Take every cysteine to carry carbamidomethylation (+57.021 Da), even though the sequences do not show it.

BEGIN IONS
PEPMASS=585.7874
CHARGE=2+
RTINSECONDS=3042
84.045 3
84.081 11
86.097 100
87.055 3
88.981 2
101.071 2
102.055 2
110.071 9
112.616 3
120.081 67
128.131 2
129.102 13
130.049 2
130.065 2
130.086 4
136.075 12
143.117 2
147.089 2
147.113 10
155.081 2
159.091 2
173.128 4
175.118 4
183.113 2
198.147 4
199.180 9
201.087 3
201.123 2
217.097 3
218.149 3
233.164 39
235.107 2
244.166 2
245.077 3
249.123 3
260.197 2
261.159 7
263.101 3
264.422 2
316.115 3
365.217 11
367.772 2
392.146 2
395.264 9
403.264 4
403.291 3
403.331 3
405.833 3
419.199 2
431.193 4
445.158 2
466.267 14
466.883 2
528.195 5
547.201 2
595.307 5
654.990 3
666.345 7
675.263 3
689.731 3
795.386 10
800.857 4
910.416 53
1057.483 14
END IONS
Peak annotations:
y(1) 147.113
y(2) 218.149
y(3) 365.217
y(4) 466.267
y(5) 595.307
y(6) 666.345
y(7) 795.386
y(8) 910.416
y(9) 1057.483
b(2) 261.159
y(1)-H2O 129.102
y(1)-NH3 130.086
y(2)-NH3 201.123
a(2) 233.164
EA internal 201.087
FD-CO internal 235.107
DE internal 245.077
TF internal 249.123
FD internal 263.101
DEA internal 316.115
FDE internal 392.146
DEAE internal 445.158
immonium E-H2O 84.045
immonium K-NH3 84.081
immonium L/I 86.097
immonium E 102.055
immonium F 120.081
Top candidate: LFDEAETFAK (prob. 99%)
Modified residues: none | Share of listed intensity explained: 75% | Bonds covered: 9 of 9 | Source protein: Proteasome subunit alpha type-3 (G4VHX9) | Protein's organism: Schistosoma mansoni

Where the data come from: Sample: Schistosoma mansoni. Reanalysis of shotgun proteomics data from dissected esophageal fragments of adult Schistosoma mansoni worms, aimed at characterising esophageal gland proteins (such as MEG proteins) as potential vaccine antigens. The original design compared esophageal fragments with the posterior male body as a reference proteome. The proteins had been digested by trypsin. Recorded on Q Exactive HF.